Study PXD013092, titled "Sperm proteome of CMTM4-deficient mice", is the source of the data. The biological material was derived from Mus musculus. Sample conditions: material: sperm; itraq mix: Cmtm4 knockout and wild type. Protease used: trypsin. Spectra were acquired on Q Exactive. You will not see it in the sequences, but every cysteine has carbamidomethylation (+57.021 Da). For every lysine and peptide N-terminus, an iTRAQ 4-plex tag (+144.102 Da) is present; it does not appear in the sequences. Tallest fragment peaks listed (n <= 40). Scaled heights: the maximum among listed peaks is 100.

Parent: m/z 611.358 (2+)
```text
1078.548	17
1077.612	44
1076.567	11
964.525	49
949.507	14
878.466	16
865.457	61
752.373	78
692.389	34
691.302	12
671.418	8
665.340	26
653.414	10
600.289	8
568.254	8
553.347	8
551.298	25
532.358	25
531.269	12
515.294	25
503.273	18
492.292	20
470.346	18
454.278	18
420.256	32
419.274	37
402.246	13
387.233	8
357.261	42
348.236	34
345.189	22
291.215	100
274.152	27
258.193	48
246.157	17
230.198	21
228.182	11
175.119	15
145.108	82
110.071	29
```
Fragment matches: y1 at 291.215 | y2 at 420.256 | y3 at 551.298 | y4 at 665.340 | y5 at 752.373 | y6 at 865.457 | y7 at 964.525 | b1 at 258.193 | b2 at 357.261 | b3 at 470.346 | b5 at 671.418 | y2-H2O at 402.246 | b5-H2O at 653.414 | a1 at 230.198 | intact tag at 145.108
Interpretation: IVLSNMEK
Probability correct: 0.99
Molecular formula: C48[13C]6H96N12[15N]2O15S; Matched intensity: 56%; Cleavages seen: 7 of 7; From protein: Inositol monophosphatase 1 (Impa1, O55023); Location: 174-181; Precursor neutral mass: 1220.701 Da; Order taken from the database: none